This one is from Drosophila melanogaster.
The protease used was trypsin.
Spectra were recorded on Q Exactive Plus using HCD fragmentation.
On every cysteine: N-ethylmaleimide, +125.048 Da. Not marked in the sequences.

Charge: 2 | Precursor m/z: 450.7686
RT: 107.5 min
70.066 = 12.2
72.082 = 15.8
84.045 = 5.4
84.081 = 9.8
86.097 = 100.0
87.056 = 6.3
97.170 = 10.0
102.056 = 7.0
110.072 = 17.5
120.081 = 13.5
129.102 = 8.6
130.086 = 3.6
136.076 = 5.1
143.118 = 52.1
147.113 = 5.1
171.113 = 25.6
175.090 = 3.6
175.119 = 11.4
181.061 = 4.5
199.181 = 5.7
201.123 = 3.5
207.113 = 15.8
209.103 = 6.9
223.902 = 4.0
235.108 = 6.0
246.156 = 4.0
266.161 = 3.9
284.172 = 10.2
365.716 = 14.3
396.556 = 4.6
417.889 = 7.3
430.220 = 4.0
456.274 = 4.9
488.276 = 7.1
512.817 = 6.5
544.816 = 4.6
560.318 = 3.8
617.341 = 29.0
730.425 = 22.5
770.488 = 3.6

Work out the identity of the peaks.
147.11,y1 +K
284.17,y2 +H
560.32,y4 +YL
617.34,y5 +G
730.43,y6 +L
365.72,y6 2+
171.11,b2 +GL
129.10,y1-H2O
130.09,y1-NH3
266.16,y2-H2O
143.12,a2
84.08,imm(K-NH3)
86.10,imm(L/I)
110.07,imm(H)
136.08,imm(Y)

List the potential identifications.
GLLGYLHK
Estimated probability: 99%

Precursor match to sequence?
We calculate m/z 450.7687, so the error is -0.3 ppm.

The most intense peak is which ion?
What appears at m/z 86.097 is imm(L/I), namely the immonium ion of leucine or isoleucine.